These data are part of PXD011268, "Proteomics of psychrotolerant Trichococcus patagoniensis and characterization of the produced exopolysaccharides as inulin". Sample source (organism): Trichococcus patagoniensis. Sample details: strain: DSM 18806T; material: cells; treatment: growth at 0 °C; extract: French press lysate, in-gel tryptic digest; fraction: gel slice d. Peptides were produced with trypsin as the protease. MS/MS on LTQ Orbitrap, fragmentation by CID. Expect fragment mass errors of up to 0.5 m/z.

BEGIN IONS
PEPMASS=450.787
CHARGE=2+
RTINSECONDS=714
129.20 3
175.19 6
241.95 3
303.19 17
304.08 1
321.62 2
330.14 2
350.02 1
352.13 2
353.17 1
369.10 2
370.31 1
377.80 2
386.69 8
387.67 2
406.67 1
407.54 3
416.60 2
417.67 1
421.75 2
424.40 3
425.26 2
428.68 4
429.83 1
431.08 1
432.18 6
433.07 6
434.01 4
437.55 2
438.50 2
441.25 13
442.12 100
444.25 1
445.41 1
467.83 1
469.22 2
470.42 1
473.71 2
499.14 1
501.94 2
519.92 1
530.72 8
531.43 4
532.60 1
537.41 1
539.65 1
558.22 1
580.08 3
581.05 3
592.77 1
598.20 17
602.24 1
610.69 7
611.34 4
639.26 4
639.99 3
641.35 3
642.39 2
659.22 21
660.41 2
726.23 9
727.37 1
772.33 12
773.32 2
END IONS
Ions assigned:
- 175.19: y(1) +R
- 303.19: y(2) +K
- 432.18: y(3) +E
- 531.43: y(4) +V
- 659.22: y(5) +Q
- 330.14: y(5) 2+
- 772.33: y(6) +L
- 386.69: y(6) 2+
- 241.95: b(2) +KL
- 469.22: b(4) +QV
- 598.20: b(5) +E
- 726.23: b(6) +K
- 641.35: y(5)-H2O
- 352.13: b(3)-H2O
- 442.12: precursor-H2O 2+
- 532.60: y(4) M+1
- 660.41: y(5) M+1
- 727.37: b(6) M+1
- 773.32: y(6) M+1
Proposed peptide: KLQVEKR
ID confidence: confident
Lower-ranked matches: none close
Modifications: none; Elemental formula: C39H73N13O11; Explained intensity: 66%; Bond coverage: 6 of 6; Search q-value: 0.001; Protein's organism: Trichococcus patagoniensis; Precursor neutral mass: 899.559 Da; Residues whose order the peaks leave open: none